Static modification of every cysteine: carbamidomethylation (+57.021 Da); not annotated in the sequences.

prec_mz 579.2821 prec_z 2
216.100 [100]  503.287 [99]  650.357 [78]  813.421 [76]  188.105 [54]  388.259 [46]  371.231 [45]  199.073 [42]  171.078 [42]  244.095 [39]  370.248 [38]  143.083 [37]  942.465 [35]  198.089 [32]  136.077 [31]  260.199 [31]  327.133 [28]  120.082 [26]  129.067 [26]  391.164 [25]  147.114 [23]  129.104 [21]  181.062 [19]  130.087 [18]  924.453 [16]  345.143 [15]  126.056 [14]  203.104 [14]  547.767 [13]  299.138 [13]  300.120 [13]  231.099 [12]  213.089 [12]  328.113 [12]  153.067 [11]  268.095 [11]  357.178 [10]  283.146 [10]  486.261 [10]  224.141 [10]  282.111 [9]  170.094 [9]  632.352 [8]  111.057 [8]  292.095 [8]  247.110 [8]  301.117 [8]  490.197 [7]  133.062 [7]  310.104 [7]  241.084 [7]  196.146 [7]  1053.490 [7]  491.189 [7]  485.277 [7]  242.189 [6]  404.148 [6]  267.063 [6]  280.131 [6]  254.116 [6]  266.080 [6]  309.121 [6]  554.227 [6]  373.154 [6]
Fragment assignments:
147.114	y1
260.199	y2
388.259	y3
503.287	y4
650.357	y5
813.421	y6
942.465	y7
216.100	b2
345.143	b3
129.104	y1-H2O
130.087	y1-NH3
242.189	y2-H2O
370.248	y3-H2O
371.231	y3-NH3
485.277	y4-H2O
486.261	y4-NH3
924.453	y7-H2O
198.089	b2-H2O
199.073	b2-NH3
327.133	b3-H2O
328.113	b3-NH3
490.197	b4-H2O
188.105	a2
203.104	internal-TE-CO
213.089	internal-TE-H2O
231.099	internal-TE
244.095	internal-N(+0.98)Q
357.178	internal-N(+0.98)QL
391.164	internal-FN(+0.98)Q
554.227	internal-YFN(+0.98)Q
120.082	F immonium
136.077	Y immonium
Interpretation: NTEYFN(+0.98)QLK
Confidence: 98%
Modified residues: deamidation on N6
Elemental formula: C52H76N12O18
Calculated mass: 1156.5401 Da
Share of listed intensity explained: 74%
Precursor neutral mass: 1156.550 Da

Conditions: Species sampled: Homo sapiens. The peptides come from proteins digested with trypsin. Spectra were acquired by HCD fragmentation.